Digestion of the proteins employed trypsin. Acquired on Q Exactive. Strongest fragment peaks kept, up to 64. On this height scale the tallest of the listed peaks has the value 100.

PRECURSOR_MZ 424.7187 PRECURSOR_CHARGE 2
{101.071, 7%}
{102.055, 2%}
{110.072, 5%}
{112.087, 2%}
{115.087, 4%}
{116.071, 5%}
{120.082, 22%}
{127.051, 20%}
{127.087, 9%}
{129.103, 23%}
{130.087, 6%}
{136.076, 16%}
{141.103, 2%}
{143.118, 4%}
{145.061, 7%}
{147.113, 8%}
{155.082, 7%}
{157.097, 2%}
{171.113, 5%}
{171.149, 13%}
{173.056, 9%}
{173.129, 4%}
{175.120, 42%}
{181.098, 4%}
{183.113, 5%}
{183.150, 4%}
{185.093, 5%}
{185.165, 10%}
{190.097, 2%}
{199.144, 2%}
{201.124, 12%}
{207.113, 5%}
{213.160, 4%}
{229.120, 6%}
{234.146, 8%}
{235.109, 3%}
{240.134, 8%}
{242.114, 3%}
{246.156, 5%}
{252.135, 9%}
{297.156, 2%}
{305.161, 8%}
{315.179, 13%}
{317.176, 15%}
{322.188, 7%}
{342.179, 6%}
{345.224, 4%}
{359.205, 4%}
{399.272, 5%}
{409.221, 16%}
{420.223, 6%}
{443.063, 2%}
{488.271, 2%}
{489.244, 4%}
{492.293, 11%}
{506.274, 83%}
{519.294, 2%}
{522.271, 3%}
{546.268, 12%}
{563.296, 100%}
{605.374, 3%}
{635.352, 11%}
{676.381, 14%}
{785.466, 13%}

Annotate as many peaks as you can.
- y1, 175.12
- y2, 322.19
- y3, 409.22
- y4, 506.27
- y5, 563.30
- y6, 676.38
- b2, 173.06
- y2-NH3, 305.16
- y4-NH3, 489.24
- y5-NH3, 546.27
- a2, 145.06
- GP-CO internal, 127.09
- LG-CO internal, 143.12
- GP internal, 155.08
- PS-CO internal, 157.10
- LG internal, 171.11
- PS internal, 185.09
- DL-CO internal, 201.12
- SF-CO internal, 207.11
- DL internal, 229.12
- SF internal, 235.11
- GPS internal, 242.11
- R-NH3 immonium, 112.09
- F immonium, 120.08

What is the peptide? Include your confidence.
{"GDLGPSFR": 0.99}

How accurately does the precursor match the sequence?
The computed m/z is 424.7167; the error is therefore +4.7 ppm.

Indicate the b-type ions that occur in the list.
b2.

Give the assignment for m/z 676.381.
Peak m/z 676.381 -> y6: the last 6 residues (LGPSFR), charge 1+.

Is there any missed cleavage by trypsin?
Missed cleavages: none.